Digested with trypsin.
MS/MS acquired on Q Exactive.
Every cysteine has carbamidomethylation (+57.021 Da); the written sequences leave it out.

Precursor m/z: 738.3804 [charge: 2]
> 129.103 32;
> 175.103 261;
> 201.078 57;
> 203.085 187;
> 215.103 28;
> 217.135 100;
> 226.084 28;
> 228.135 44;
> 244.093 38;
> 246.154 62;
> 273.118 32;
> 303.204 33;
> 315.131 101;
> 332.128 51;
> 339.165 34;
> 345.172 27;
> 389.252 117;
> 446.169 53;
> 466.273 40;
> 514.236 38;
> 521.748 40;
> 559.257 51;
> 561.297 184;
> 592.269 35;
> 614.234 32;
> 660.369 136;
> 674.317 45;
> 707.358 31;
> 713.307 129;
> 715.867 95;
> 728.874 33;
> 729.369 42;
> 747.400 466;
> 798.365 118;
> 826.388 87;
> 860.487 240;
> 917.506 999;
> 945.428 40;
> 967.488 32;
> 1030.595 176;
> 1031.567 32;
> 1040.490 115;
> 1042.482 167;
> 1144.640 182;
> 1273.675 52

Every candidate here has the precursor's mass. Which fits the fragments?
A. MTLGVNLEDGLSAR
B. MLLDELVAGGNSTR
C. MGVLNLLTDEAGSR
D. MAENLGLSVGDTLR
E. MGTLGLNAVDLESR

The answer is D. b and y ion matches: 1 for A, 0 for B, 0 for C, 14 for D and 0 for E.

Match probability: 99%
Annotated peaks: 203.085: b2; 226.084: internal-EN-H2O; 228.135: internal-NL; 244.093: internal-EN; 315.131: internal-AEN; 332.128: b3; 389.252: y3; 446.169: b4; 559.257: b5; 561.297: y5; 660.369: y6; 729.369: b7; 747.400: y7; 860.487: y8; 917.506: y9; 1030.595: y10; 1144.640: y11; 1273.675: y12